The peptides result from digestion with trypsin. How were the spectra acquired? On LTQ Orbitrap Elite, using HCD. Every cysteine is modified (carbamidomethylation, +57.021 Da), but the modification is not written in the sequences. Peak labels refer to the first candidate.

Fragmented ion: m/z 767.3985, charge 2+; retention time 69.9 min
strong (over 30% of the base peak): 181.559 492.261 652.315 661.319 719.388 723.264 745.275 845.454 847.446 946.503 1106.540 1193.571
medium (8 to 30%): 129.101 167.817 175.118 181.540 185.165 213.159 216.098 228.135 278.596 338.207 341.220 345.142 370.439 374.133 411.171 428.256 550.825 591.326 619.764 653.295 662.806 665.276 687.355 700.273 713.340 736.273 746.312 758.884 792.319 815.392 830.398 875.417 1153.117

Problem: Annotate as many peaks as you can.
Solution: y1 at 175.118, y4 at 492.261, y5 at 591.326, y7 at 719.388, y8 at 847.446, y9 at 946.503, y10 at 1106.540, y11 at 1193.571, y12 2+ at 661.319, b2 at 213.159, b3 at 341.220, b4 at 428.256, b6 at 687.355, b7 at 815.392, y12-H2O 2+ at 652.315, a2 at 185.165, p-NH3 2+ at 758.884, QS internal at 216.098, VQ internal at 228.135

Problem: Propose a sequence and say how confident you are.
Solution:
1. LVQSCVQGAVGM[+15.9949]LR - 99%

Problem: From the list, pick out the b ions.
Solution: b2, b3, b4, b6 and b7.

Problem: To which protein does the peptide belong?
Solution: E3 ubiquitin-protein ligase RNF213 (Rnf213, E9Q555), residues 3480 to 3493.

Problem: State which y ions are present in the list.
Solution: y1, y4, y5, y7, y8, y9, y10, y11 and y12.